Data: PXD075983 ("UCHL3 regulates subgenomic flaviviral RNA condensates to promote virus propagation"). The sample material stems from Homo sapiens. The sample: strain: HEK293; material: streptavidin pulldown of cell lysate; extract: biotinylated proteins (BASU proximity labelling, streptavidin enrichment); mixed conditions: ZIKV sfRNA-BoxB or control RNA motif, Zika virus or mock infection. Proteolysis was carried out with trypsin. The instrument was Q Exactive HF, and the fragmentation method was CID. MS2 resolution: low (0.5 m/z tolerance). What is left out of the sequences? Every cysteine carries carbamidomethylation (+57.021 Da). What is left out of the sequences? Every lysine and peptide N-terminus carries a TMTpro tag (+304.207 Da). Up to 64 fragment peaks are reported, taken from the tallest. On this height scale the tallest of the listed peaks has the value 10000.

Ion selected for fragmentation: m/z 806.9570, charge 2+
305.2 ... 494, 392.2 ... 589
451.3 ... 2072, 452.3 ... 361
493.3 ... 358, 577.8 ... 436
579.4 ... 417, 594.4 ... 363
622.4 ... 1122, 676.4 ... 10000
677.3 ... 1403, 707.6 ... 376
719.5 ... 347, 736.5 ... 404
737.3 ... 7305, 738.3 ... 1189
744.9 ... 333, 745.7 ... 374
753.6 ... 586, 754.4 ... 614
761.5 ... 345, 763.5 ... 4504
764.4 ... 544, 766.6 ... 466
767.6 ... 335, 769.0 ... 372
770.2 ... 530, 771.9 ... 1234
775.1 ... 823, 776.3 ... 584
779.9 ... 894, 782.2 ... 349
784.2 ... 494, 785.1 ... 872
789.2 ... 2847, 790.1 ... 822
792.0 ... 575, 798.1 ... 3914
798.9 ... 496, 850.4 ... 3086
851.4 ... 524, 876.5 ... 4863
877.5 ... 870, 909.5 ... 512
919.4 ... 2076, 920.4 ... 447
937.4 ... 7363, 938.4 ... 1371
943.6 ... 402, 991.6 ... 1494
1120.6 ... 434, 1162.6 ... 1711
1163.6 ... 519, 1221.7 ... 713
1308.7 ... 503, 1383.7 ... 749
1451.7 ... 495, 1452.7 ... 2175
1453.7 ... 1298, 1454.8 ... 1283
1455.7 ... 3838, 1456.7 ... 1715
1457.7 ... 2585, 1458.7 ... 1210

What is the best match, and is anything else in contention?
STEDLSPQK
Assignment confidence: 99%

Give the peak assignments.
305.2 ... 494 unknown, 392.2 ... 589 b1
451.3 ... 2072 y1, 452.3 ... 361 y1 isotope
493.3 ... 358 b2, 577.8 ... 436 unknown
579.4 ... 417 y2, 594.4 ... 363 a3
622.4 ... 1122 b3, 676.4 ... 10000 y3
677.3 ... 1403 y3 isotope, 707.6 ... 376 unknown
719.5 ... 347 b4-H2O, 736.5 ... 404 unknown
737.3 ... 7305 b4, 738.3 ... 1189 b4 isotope
744.9 ... 333 unknown, 745.7 ... 374 unknown
753.6 ... 586 unknown, 754.4 ... 614 unknown
761.5 ... 345 unknown, 763.5 ... 4504 y4
764.4 ... 544 y4 isotope, 766.6 ... 466 unknown
767.6 ... 335 unknown, 769.0 ... 372 unknown
770.2 ... 530 unknown, 771.9 ... 1234 unknown
775.1 ... 823 unknown, 776.3 ... 584 unknown
779.9 ... 894 unknown, 782.2 ... 349 unknown
784.2 ... 494 unknown, 785.1 ... 872 unknown
789.2 ... 2847 unknown, 790.1 ... 822 unknown
792.0 ... 575 unknown, 798.1 ... 3914 parent-H2O++
798.9 ... 496 unknown, 850.4 ... 3086 b5
851.4 ... 524 b5 isotope, 876.5 ... 4863 y5
877.5 ... 870 y5 isotope, 909.5 ... 512 a6
919.4 ... 2076 b6-H2O, 920.4 ... 447 b6-H2O isotope
937.4 ... 7363 b6, 938.4 ... 1371 b6 isotope
943.6 ... 402 unknown, 991.6 ... 1494 y6
1120.6 ... 434 y7, 1162.6 ... 1711 b8
1163.6 ... 519 b8 isotope, 1221.7 ... 713 y8
1308.7 ... 503 unknown, 1383.7 ... 749 unknown
1451.7 ... 495 unknown, 1452.7 ... 2175 unknown
1453.7 ... 1298 unknown, 1454.8 ... 1283 unknown
1455.7 ... 3838 unknown, 1456.7 ... 1715 unknown
1457.7 ... 2585 unknown, 1458.7 ... 1210 unknown

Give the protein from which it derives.
Erbin (ERBIN, Q96RT1), residues 852 to 860.